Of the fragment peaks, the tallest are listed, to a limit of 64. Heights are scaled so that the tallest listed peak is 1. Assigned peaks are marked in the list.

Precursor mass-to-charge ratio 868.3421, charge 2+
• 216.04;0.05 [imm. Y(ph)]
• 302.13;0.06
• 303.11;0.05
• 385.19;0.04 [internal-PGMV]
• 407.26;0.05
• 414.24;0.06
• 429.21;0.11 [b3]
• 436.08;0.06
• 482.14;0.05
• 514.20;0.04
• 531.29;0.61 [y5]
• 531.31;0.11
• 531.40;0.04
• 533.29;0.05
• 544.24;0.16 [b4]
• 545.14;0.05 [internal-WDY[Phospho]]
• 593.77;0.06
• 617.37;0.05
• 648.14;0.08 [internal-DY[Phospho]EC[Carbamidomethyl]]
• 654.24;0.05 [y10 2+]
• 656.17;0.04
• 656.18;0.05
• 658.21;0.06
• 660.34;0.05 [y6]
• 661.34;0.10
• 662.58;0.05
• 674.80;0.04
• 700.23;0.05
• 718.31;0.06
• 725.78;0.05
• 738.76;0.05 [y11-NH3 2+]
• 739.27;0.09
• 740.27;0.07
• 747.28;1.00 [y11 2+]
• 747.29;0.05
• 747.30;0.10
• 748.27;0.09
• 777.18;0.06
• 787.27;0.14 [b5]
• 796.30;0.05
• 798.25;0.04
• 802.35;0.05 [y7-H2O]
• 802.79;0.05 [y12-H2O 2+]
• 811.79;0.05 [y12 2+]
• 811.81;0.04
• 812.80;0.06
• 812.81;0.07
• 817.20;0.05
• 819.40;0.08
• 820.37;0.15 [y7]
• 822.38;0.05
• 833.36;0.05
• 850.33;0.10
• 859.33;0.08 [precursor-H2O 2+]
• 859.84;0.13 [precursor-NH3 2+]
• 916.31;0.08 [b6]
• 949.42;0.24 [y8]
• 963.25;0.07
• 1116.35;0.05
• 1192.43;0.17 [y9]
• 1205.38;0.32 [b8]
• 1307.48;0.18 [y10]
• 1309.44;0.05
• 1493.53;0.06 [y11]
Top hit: IEWDY[Phospho]EC[Carbamidomethyl]EPGMVK
Estimated probability: 99%
Lower-ranked matches: none
Modifications: phosphorylation on Y5 and carbamidomethylation on C7
Molecular formula: C73H107N16O27PS2
Mass error: +1.5 ppm
Cleavages seen: 8 of 12
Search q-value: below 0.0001
Taxon: Homo sapiens
Measured neutral mass: 1734.670 Da
Residues whose order the peaks leave open: P9-K13

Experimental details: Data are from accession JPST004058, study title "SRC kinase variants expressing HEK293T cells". This sample is of Homo sapiens origin. Conditions of this sample: strain: HEK293T; material: cell lysate; extract: TiO2 phosphopeptide enrichment. Enzyme: trypsin.